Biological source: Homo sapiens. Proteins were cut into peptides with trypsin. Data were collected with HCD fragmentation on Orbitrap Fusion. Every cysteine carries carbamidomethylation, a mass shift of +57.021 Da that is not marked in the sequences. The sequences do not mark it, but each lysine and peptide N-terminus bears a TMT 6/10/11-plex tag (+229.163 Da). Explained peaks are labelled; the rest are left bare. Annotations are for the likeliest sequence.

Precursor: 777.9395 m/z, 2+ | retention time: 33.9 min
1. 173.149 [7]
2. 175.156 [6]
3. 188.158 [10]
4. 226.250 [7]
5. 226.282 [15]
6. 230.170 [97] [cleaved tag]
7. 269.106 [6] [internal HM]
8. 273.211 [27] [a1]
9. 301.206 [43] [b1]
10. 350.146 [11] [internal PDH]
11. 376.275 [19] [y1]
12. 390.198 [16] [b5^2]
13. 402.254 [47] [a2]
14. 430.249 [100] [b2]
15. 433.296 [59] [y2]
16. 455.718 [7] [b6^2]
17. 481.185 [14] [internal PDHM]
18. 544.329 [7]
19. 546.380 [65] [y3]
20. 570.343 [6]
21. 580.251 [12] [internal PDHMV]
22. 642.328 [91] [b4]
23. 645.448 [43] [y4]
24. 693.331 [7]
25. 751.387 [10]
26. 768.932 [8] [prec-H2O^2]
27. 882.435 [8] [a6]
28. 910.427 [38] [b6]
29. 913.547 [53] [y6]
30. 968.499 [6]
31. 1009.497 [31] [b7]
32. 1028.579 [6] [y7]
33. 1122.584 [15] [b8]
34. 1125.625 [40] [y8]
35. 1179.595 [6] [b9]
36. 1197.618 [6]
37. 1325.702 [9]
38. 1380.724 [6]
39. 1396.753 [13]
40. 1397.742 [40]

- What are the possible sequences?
  AEPDHMVLGK, almost certain, 99%

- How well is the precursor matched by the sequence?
  m/z (calc) = 777.9393; error = +0.2 ppm.

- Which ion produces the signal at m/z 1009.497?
  It is b7 at m/z 1009.497: the first 7 residues (AEPDHMV), charge 1+.

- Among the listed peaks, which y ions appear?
  y1, y2, y3, y4, y6, y7 and y8.

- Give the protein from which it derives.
  Isoleucine--tRNA ligase, cytoplasmic (IARS1, P41252), residues 894 to 903.